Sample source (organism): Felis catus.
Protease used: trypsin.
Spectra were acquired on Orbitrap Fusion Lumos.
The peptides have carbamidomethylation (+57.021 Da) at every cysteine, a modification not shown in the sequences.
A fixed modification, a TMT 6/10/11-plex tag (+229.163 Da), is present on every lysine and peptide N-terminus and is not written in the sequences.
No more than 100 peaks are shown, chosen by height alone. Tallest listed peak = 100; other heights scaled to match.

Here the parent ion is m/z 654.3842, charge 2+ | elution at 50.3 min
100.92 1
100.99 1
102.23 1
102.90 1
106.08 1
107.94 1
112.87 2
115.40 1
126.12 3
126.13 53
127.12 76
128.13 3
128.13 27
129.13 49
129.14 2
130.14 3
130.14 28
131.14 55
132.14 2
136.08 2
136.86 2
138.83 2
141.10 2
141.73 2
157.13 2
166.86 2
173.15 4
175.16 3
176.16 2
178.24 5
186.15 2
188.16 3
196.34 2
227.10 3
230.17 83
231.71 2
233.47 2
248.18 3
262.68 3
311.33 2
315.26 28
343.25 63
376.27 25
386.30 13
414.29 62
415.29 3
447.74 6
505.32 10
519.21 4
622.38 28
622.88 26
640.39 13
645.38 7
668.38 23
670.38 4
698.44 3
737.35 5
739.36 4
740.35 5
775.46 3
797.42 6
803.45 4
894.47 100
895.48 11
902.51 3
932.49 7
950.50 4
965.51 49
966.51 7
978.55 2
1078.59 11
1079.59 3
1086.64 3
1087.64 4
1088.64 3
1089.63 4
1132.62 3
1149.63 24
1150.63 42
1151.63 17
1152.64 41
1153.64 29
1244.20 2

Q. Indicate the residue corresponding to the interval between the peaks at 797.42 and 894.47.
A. The residue mass of proline (P) is 97.05, which matches the gap of 97.05.

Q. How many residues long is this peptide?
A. The peptide is 7 residues long.

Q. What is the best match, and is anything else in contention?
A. LAPEYEK
Probability correct: 99%

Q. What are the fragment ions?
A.
126.12	reporter ion
126.13	reporter ion
127.12	reporter ion
128.13	reporter ion
128.13	reporter ion
129.13	reporter ion
129.14	reporter ion
130.14	reporter ion
130.14	reporter ion
131.14	reporter ion
132.14	reporter ion isotope
136.08	Imm-Y
227.10	internal-PE
230.17	whole tag
315.26	a1
343.25	b1
376.27	y1
386.30	a2
414.29	b2
415.29	b2 isotope
447.74	y5^2+
505.32	y2
519.21	internal-PEYE
640.39	b4
645.38	parent-H2O^2+
668.38	y3
775.46	a5
797.42	y4
803.45	b5
894.47	y5
895.48	y5 isotope
932.49	b6
965.51	y6
966.51	y6 isotope

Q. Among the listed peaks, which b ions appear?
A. b1, b2, b4, b5 and b6.

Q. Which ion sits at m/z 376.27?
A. Assignment for m/z 376.27: y1, i.e. the last residue (K), charge 1+.

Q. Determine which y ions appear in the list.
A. y1, y2, y3, y4, y5 and y6.

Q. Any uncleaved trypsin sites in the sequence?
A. Zero missed sites.